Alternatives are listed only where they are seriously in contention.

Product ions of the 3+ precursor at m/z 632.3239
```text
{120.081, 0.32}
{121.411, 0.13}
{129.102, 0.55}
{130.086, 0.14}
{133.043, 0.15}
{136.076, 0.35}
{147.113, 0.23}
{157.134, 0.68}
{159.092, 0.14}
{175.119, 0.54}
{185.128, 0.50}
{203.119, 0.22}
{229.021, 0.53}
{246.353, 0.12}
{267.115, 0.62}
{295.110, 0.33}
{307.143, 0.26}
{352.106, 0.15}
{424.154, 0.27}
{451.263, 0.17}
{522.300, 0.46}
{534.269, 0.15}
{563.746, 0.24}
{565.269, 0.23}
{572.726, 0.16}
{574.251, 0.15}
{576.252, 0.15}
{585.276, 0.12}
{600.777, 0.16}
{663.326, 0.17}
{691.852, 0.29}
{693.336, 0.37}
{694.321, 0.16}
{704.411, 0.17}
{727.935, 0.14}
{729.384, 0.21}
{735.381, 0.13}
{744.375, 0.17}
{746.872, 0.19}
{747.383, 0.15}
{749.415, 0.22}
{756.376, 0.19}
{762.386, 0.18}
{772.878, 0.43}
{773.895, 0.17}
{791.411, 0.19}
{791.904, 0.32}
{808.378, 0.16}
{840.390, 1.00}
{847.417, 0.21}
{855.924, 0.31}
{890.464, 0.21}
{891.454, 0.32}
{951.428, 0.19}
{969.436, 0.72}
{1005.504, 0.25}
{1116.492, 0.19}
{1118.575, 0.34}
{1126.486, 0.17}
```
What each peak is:
m/z 147.113: y1
m/z 307.143: y2
m/z 534.269: y4
m/z 663.326: y5
m/z 762.386: y6
m/z 1118.575: y9
m/z 691.852: y11²⁺
m/z 791.411: y13²⁺
m/z 855.924: y14²⁺
m/z 891.454: y15²⁺
m/z 185.128: b2
m/z 890.464: b8
m/z 1005.504: b9
m/z 129.102: y1-H2O
m/z 130.086: y1-NH3
m/z 744.375: y6-H2O
m/z 746.872: y12-H2O²⁺
m/z 747.383: y12-NH3²⁺
m/z 847.417: y14-NH3²⁺
m/z 157.134: a2
m/z 133.043: imm C(cam)
m/z 136.076: imm Y
Top hit: LAEAQTYLDKVENIC(cam)K (prob. 99%)
Mods: carbamidomethylation on C15
Monoisotopic mass: 1893.9506 Da
Precursor error: -0.4 ppm
Intensity explained: 37%
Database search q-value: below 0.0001
Observed mass: 1893.950 Da
Order taken from the database: A4-Q5, T6-Y7, N13-I14

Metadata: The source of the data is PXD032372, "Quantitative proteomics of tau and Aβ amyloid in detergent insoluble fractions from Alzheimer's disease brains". The sample is from Homo sapiens. Conditions of this sample: material: frontal cortex; clinical group: Alzheimer's disease. Proteins were subjected to digestion with trypsin. Mass spectrometer Orbitrap Eclipse, fragmentation HCD.